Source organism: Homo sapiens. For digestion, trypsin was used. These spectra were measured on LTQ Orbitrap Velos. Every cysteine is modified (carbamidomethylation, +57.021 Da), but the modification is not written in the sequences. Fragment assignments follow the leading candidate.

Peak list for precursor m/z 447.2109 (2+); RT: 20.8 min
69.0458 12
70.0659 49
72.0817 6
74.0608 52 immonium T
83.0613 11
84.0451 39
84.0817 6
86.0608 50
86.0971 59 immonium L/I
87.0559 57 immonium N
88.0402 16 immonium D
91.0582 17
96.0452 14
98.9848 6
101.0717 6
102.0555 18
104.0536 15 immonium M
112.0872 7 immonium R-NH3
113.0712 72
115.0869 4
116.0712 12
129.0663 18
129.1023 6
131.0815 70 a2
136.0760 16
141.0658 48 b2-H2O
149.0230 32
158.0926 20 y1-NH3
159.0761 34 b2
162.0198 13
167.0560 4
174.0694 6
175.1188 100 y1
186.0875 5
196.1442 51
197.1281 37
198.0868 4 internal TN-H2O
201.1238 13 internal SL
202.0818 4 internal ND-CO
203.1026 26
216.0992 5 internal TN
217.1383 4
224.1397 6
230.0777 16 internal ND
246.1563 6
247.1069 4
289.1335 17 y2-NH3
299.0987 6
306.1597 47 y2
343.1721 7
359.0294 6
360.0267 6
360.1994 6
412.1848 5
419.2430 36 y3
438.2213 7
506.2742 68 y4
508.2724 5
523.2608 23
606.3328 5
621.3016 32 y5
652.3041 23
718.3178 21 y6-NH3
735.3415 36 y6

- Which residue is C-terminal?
  Arginine (R)

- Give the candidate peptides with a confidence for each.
  GTNDSLMR
Posterior probability: 0.99